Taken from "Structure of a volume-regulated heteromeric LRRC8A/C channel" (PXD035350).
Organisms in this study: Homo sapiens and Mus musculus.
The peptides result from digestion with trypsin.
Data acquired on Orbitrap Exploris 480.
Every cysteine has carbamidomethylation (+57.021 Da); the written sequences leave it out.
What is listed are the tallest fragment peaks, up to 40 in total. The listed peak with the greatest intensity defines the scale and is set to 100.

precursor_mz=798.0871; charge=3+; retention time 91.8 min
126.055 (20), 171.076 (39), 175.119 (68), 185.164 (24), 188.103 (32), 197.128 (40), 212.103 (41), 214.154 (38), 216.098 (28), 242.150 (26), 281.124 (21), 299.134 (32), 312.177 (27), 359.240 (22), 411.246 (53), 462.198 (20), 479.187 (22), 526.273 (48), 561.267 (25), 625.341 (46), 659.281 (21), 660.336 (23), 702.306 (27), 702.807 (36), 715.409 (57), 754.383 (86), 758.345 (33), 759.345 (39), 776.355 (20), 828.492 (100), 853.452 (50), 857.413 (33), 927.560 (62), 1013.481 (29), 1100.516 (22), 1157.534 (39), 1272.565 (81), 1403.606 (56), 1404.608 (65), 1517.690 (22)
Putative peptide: QLEETQHDKDQLVLNIEALR
Estimated probability: 0.90
Mods: none
Molecular formula: C102H170N30O36
Monoisotopic mass: 2391.2394 Da
Backbone bonds with an ion: 6 of 19
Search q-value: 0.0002
From protein: Liprin-alpha-1 (PPFIA1, Q13136)
Position in protein: 489-508
Protein's organism: Homo sapiens
Precursor neutral mass: 2391.239 Da
Order taken from the database: Q1-L2, E3-L12, N15-E17, A18-L19
Assignments:
- y1, 175.119
- y3, 359.240
- y6, 715.409
- y7, 828.492
- y8, 927.560
- b2, 242.150
- a2, 214.154